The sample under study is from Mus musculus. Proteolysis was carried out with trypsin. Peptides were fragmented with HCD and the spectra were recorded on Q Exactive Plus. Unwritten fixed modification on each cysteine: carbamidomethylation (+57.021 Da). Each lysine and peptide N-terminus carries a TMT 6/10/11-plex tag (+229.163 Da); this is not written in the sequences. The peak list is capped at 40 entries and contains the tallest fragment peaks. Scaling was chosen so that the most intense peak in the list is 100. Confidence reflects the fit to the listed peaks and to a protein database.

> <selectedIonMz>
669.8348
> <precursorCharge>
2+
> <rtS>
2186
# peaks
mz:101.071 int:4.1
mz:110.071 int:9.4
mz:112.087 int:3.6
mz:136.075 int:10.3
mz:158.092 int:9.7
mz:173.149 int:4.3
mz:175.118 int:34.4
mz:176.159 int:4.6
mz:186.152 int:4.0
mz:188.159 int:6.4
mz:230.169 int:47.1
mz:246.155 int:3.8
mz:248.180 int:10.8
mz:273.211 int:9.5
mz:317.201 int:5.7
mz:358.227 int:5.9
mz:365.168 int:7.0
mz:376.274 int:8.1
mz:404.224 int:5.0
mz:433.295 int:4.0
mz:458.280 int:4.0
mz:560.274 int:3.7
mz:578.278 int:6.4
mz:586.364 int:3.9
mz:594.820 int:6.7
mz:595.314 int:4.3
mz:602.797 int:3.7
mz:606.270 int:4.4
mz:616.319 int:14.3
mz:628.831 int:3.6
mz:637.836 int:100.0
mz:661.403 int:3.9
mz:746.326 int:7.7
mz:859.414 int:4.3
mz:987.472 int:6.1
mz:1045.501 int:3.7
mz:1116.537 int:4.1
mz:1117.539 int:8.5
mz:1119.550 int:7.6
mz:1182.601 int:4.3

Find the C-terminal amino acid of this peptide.
R (arginine).

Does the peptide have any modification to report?
Yes. On the peptide: oxidation on M4.

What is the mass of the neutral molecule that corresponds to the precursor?
In daltons, 1337.655, from (m/z − 1.00728) × 2.

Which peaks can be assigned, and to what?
{"y1": 175.118, "y5": 586.364, "b1": 317.201, "b3": 606.270, "y1-NH3": 158.092, "b6-CH4SO": 859.414, "b7-CH4SO": 987.472, "a3": 578.278, "precursor-CH4SO(2+)": 637.836, "imm(Q)": 101.071, "imm(R-NH3)": 112.087, "intact tag": 230.169}

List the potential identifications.
SCEM[Oxidation]GLQLR
Confidence: 98%